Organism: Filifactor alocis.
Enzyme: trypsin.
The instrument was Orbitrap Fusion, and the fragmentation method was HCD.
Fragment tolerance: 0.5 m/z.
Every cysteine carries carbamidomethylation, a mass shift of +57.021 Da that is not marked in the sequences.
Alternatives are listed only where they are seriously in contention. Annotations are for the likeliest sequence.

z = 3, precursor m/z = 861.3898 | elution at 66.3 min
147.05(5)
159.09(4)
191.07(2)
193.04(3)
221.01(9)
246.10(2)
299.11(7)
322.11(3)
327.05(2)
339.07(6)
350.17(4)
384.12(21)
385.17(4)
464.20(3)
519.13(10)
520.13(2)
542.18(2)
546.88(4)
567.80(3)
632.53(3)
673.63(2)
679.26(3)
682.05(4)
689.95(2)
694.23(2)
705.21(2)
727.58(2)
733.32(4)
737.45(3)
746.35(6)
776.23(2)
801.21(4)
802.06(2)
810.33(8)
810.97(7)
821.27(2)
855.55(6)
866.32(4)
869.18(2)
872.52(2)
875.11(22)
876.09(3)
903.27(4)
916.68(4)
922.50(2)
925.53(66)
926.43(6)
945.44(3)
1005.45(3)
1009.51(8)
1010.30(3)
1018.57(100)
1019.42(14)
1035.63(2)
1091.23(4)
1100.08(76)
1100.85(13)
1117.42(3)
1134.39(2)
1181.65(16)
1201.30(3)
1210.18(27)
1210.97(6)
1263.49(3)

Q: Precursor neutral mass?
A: The calculation (m/z − 1.00728) × 3 returns 2581.148 Da.

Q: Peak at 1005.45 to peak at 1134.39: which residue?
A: It works out to 128.94, which fits glutamate (E) (residue mass 129.04).

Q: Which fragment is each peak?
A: 147.05 = y1 | 246.10 = y2 | 464.20 = y4 | 1005.45 = y8 | 1134.39 = y9 | 567.80 = y9 2+ | 1263.49 = y10 | 632.53 = y10 2+ | 682.05 = y11 2+ | 746.35 = y12 2+ | 810.33 = y13 2+ | 875.11 = y14 2+ | 925.53 = y15 2+ | 1018.57 = y16 2+ | 1100.08 = y17 2+ | 1181.65 = y18 2+ | 1210.18 = y19 2+ | 221.01 = b2 | 384.12 = b3 | 733.32 = b5 | 193.04 = a2 | 519.13 = a4 | 159.09 = W immonium | 385.17 = b3 isotope

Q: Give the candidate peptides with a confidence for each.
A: YGYYWTEQEVEERQEQSMVK
ID confidence: confident, 99%
Competing matches: nothing close